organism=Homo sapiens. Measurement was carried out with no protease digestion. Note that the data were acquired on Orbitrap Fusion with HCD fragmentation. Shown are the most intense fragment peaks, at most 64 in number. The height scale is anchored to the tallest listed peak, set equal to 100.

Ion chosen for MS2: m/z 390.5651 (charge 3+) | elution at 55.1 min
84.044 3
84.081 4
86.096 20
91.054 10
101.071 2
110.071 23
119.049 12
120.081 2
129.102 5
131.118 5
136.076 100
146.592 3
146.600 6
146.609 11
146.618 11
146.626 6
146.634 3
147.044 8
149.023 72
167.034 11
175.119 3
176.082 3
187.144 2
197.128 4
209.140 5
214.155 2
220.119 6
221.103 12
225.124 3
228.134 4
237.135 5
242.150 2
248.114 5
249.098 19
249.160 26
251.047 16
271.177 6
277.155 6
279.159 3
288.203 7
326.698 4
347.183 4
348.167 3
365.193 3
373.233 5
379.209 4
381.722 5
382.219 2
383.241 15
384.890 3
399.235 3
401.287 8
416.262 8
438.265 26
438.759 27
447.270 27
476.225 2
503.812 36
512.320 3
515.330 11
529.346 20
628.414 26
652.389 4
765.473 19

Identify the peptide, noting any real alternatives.
  YLQHVQIRL (confidence 99%)

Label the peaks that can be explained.
288.203 [y(2) +RL], 401.287 [y(3) +I], 529.346 [y(4) +Q], 628.414 [y(5) +V], 765.473 [y(6) +H], 383.241 [y(6)(2+)], 447.270 [y(7)(2+) +Q], 503.812 [y(8)(2+) +L], 277.155 [b(2) +YL], 271.177 [y(2)-NH3], 512.320 [y(4)-NH3], 438.759 [y(7)-NH3(2+)], 249.160 [a(2)], 384.890 [precursor-NH3(3+)], 209.140 [int HV-CO], 214.155 [int LQ-CO], 228.134 [int VQ], 237.135 [int HV], 242.150 [int LQ], 365.193 [int QHV], 379.209 [int LQH], 84.044 [immonium Q-NH3], 86.096 [immonium L/I], 101.071 [immonium Q], 110.071 [immonium H], 136.076 [immonium Y]

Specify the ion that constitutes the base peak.
m/z 136.076 corresponds to immonium Y, i.e. the immonium ion of tyrosine.

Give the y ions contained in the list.
y2, y3, y4, y5, y6, y7 and y8.

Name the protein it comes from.
Tubulin polyglutamylase TTLL5 (TTLL5, Q6EMB2), residues 683 to 691.